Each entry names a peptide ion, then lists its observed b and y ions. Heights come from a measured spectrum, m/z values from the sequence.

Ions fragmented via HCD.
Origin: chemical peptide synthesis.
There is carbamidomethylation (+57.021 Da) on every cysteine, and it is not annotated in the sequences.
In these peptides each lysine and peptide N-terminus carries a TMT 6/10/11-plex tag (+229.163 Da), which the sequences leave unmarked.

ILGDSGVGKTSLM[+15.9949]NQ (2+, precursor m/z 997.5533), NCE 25
261.119 3 y2
343.254 35 b1
408.155 5 y3
456.338 24 b2
513.360 8 b3
521.239 3 y4
608.271 3 y5
628.387 100 b4
643.398 11 b9 2+
693.922 13 b10 2+
709.319 5 y6
715.419 9 b5
737.438 11 b11 2+
772.440 6 b6
793.980 25 b12 2+
826.430 8 y14 2+
867.497 34 b13 2+
871.509 20 b7
924.519 54 b14 2+
1123.598 17 y8
1279.688 6 y10
1285.788 6 b9
1366.720 49 y11
1481.747 5 y12
1538.768 11 y13
1651.852 11 y14

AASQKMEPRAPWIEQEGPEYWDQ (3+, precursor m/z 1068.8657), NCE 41
147.076 80 y1
262.103 80 y2
301.207 96 b1
372.244 61 b2
448.183 12 y3
459.276 35 b3
472.800 32 b5 2+
538.320 22 b6 2+
587.335 23 b4
602.842 100 b7 2+
611.246 2 y4
651.368 7 b8 2+
729.419 36 b9 2+
764.937 11 b10 2+
813.464 8 b11 2+
906.503 34 b12 2+
944.593 28 b5
963.045 20 b13 2+
1027.567 42 b14 2+
1075.633 23 b6
1091.596 24 b15 2+
1156.117 26 b16 2+
1184.628 23 b17 2+
1204.676 52 b7
1297.676 5 b19 2+
1301.729 4 b8

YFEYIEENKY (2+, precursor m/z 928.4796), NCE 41
393.234 90 b1
539.339 22 y2
540.302 40 b2
653.382 21 y3
669.345 100 b3
782.425 14 y4
832.408 53 b4
911.467 14 y5
945.492 18 b5
1024.551 8 y6
1074.535 15 b6
1187.615 5 y7
1203.577 7 b7
1316.657 4 y8
1317.620 4 b8
1463.726 3 y9